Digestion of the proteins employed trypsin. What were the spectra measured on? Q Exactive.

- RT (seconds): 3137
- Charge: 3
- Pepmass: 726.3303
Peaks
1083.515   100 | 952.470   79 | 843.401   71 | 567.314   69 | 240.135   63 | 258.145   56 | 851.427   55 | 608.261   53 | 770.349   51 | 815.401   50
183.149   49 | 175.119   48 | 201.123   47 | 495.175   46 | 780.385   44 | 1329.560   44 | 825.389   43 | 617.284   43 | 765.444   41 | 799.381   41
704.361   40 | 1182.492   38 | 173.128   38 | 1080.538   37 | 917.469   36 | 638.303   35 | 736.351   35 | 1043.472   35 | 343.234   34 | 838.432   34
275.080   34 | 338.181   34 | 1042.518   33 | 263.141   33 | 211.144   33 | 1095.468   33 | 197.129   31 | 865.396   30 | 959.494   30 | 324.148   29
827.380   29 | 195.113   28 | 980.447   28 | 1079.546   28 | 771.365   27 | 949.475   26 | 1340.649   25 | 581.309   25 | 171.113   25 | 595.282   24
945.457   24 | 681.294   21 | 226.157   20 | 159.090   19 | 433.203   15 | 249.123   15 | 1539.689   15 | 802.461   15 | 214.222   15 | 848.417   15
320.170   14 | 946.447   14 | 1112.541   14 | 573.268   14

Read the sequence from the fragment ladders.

Precursor record: m/z 726.3303 | charge 3+ | neutral mass 2175.969 Da.

Take water plus a proton (19.018) as the start and read the y series from the C-terminus:
y1 175.119: +156.101 = R
y3 495.175: +320.056 = perhaps C(+57.02) + C(+57.02)
y4 608.261: +113.086 = L/I
y5 736.351: +128.090 = K
y6 865.396: +129.045 = E
y8 1095.468: +230.072 = possibly D + D, or E + T (order not shown)
y9 1182.492: +87.024 = S
y10 1329.560: +147.068 = F
y12 1539.689: +210.129 = possibly L/I + P (order not shown)
From the last y ion up to MH+: 637.29 = a gap that this step does not resolve

The b ladder begins at 1.007 (a proton) and is read from the N-terminus:
b2 201.123: +200.116 = possibly L/I + S, or T + V (order not shown)
b3 338.181: +137.058 = H
b5 638.303: +300.122 = possibly H + Y, or N + W (order not shown)

These steps get as far as [gap 200.116]H[gap 300.122][gap 210.129]FS[gap 230.072]EKL[gap 320.056]R, leaving the gaps open. L = Leu or Ile.

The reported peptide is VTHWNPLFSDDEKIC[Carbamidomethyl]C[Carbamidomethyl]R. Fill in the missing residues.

200.116 = VT (calculated 200.116)
300.122 = WN (calculated 300.122)
210.129 = PL (calculated 210.137)
230.072 = DD (calculated 230.054)
320.056 = C[Carbamidomethyl]C[Carbamidomethyl] (calculated 320.061)
Peptide mass: 2175.983 Da (calculated).

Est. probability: 90%
Peak assignments: W immonium = 159.09, a2 = 173.13, y1 = 175.12, b2 = 201.12, b3-H2O = 320.17, b3 = 338.18, y6 2+ = 433.20, y3 = 495.18, y4 = 608.26, b5 = 638.30, y5 = 736.35, y12 2+ = 770.35, y13 2+ = 827.38, y6 = 865.40, y7 = 980.45, y8 = 1095.47, y9 = 1182.49, y10 = 1329.56, y12 = 1539.69